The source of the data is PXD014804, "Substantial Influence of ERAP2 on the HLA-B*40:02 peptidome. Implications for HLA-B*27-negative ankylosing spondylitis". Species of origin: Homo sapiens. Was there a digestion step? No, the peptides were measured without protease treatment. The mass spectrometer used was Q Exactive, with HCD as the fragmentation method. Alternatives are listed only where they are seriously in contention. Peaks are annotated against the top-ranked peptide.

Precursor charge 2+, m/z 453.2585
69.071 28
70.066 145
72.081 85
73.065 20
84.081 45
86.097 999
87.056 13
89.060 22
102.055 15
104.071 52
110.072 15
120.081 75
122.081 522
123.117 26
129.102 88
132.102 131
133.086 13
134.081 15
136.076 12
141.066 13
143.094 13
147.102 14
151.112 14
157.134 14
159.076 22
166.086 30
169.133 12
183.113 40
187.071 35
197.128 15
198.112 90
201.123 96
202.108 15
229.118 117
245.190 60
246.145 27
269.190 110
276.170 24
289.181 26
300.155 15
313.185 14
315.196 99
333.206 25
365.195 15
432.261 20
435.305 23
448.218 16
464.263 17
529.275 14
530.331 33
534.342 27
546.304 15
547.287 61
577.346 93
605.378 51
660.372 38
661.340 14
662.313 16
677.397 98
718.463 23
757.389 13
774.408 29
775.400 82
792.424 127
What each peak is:
132.102: y1 +L
246.145: y2 +N
530.331: y5 +KGV
677.397: y6 +F
792.424: y7 +D
229.118: b2 +ID
660.372: b6
774.408: b7 +N
775.400: y7-NH3
757.389: b7-NH3
201.123: a2
276.170: internal-FK
432.261: internal-FKGV
448.218: internal-DFKG
72.081: immonium V
84.081: immonium K-NH3
86.097: immonium L/I
87.056: immonium N
120.081: immonium F
What it could be:
  IDFKGVNL	highly likely, 95%
Modified residues: none
Calculated mass: 904.5018 Da
Backbone bonds with an ion: 5 of 7
From protein: Probable ATP-dependent RNA helicase DDX52 (DDX52, Q9Y2R4)
Protein's organism: Homo sapiens